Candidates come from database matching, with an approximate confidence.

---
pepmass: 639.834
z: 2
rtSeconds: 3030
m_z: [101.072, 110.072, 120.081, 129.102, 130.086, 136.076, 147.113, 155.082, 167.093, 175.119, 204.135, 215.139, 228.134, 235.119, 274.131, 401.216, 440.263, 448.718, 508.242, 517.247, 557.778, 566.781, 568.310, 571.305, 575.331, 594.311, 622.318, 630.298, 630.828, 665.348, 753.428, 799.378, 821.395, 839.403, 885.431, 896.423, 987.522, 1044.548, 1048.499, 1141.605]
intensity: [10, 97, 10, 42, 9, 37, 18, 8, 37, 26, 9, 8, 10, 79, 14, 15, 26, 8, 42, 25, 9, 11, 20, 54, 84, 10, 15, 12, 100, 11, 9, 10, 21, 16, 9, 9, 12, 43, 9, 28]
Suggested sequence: HPGSFDVVH[Carbamidomethyl]VK
Est. probability: 75%
Neutral mass: 1277.653 Da
Peak assignments: 110.072 immonium H | 120.081 immonium F | 129.102 y1-H2O | 130.086 y1-NH3 | 147.113 y1 | 155.082 internal PG | 235.119 b2 | 274.131 b3-H2O | 440.263 y3 | 508.242 b9-H2O++ | 517.247 b9++ | 557.778 b10-H2O++ | 566.781 b10++ | 571.305 y10++ | 630.828 p-H2O++ | 753.428 y6 | 821.395 b8-H2O | 839.403 b8 | 987.522 y8 | 1044.548 y9 | 1141.605 y10

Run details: organism=Homo sapiens. The protein sample was treated with trypsin for digestion. The measurements used Q Exactive HF as the mass spectrometer and HCD for fragmentation.